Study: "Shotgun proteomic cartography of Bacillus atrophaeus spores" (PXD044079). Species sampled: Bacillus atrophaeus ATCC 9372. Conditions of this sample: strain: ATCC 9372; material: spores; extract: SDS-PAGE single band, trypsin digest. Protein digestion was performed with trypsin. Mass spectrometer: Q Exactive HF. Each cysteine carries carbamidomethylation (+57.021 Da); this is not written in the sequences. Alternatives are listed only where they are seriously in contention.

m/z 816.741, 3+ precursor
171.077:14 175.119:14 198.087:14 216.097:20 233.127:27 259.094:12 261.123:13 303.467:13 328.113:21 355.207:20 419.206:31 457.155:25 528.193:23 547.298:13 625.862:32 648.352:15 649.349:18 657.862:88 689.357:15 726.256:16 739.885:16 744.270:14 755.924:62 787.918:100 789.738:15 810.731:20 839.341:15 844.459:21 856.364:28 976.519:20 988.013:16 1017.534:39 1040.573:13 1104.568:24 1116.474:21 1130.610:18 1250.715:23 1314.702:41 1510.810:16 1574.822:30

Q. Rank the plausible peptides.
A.
1. QSEEADTLPYPLQNTLTKPM[+15.9949]R | confident

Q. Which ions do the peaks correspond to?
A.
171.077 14 n/a
175.119 14 y(1)
198.087 14 b(2)-H2O
216.097 20 b(2)
233.127 27 int PY-CO
259.094 12 int EE
261.123 13 int PY
303.467 13 n/a
328.113 21 b(3)-NH3
355.207 20 y(3)-CH4SO
419.206 31 y(3)
457.155 25 b(4)-NH3
528.193 23 b(5)-NH3
547.298 13 y(4)
625.862 32 y(11)-CH4SO++
648.352 15 y(5)
649.349 18 y(11)-NH3++
657.862 88 y(11)++
689.357 15 n/a
726.256 16 n/a
739.885 16 n/a
744.270 14 b(7)-NH3
755.924 62 y(13)-CH4SO++
787.918 100 y(13)++
789.738 15 n/a
810.731 20 precursor-H2O+++
839.341 15 n/a
844.459 21 y(14)++
856.364 28 b(8)-H2O
976.519 20 y(8)
988.013 16 y(17)++
1017.534 39 n/a
1040.573 13 y(9)-CH4SO
1104.568 24 y(9)
1116.474 21 b(10)-H2O
1130.610 18 n/a
1250.715 23 y(11)-CH4SO
1314.702 41 y(11)
1510.810 16 n/a
1574.822 30 y(13)

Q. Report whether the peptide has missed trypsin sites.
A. Missed sites: 0.

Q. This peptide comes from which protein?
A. Probable nitronate monooxygenase (BATR1942_13470, A0ABN3ZDC5), residues 284 to 304.